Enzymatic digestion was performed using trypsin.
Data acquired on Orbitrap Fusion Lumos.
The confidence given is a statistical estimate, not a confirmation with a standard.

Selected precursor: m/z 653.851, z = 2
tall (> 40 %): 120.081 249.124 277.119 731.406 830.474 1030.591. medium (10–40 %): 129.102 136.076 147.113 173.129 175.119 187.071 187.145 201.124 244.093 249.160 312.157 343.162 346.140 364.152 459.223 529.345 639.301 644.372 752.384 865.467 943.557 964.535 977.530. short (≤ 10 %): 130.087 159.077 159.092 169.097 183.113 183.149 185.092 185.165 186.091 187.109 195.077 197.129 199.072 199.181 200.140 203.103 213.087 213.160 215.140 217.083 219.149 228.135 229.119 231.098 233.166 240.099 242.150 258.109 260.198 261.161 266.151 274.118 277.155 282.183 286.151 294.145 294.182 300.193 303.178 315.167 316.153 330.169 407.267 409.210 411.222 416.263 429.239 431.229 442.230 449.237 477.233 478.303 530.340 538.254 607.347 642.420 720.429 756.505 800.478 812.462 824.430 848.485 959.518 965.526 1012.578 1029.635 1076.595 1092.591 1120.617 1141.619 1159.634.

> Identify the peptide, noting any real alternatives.
FESLVSDLIQR [99%]

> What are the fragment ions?
175.12 y1; 303.18 y2; 416.26 y3; 529.35 y4; 644.37 y5; 731.41 y6; 830.47 y7; 943.56 y8; 1030.59 y9; 1159.63 y10; 277.12 b2; 364.15 b3; 477.23 b4; 286.15 y2-NH3; 812.46 y7-H2O; 1012.58 y9-H2O; 1141.62 y10-H2O; 346.14 b3-H2O; 459.22 b4-H2O; 249.12 a2; 449.24 a4; 169.10 VS-H2O internal; 173.13 SL-CO internal; 183.11 SL-H2O internal; 185.17 LV-CO internal; 187.11 VS internal; 199.07 ES-H2O internal; 201.12 SL internal; 213.16 LV internal; 217.08 ES internal; 229.12 DL internal; 242.15 IQ internal; 282.18 SLV-H2O internal; 300.19 SLV internal; 312.16 ESL-H2O internal; 316.15 SDL internal; 330.17 ESL internal; 120.08 imm F

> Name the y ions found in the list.
y1, y2, y3, y4, y5, y6, y7, y8, y9 and y10.

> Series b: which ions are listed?
b2, b3 and b4.

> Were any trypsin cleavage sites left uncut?
There are none.